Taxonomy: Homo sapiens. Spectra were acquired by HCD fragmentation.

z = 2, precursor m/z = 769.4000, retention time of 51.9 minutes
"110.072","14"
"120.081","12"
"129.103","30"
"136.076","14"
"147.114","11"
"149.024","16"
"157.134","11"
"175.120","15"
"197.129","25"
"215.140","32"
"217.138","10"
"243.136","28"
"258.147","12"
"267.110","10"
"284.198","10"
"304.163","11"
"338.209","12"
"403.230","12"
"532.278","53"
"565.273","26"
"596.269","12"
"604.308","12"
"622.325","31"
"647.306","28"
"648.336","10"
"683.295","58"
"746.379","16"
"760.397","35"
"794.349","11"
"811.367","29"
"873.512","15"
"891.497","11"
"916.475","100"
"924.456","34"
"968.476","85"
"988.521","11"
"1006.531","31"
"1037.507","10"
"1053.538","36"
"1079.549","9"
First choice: EIIEHGLVDEQQK, probability 99%
Monoisotopic mass: 1536.7784 Da; Precursor error: +4.6 ppm; Intensity explained: 56%; Protein match: Splicing factor 3B subunit 1 (SF3B1, O75533); Location: 688-700; Organism: Homo sapiens; Order not shown by the fragments: E1-I2, I3-E4, G6-L7
Fragment matches:
"110.072","14" "imm. H"
"120.081","12" "none"
"129.103","30" "y1-H2O"
"136.076","14" "none"
"147.114","11" "y1"
"149.024","16" "none"
"157.134","11" "none"
"175.120","15" "none"
"197.129","25" "none"
"215.140","32" "a2"
"217.138","10" "none"
"243.136","28" "b2"
"258.147","12" "y2-NH3"
"267.110","10" "int EH"
"284.198","10" "none"
"304.163","11" "none"
"338.209","12" "b3-H2O"
"403.230","12" "y3"
"532.278","53" "y4"
"565.273","26" "none"
"596.269","12" "none"
"604.308","12" "b5-H2O"
"622.325","31" "b5"
"647.306","28" "y5"
"648.336","10" "y11++"
"683.295","58" "none"
"746.379","16" "y6"
"760.397","35" "p-H2O++"
"794.349","11" "none"
"811.367","29" "none"
"873.512","15" "none"
"891.497","11" "b8"
"916.475","100" "y8"
"924.456","34" "none"
"968.476","85" "none"
"988.521","11" "b9-H2O"
"1006.531","31" "b9"
"1037.507","10" "none"
"1053.538","36" "y9"
"1079.549","9" "none"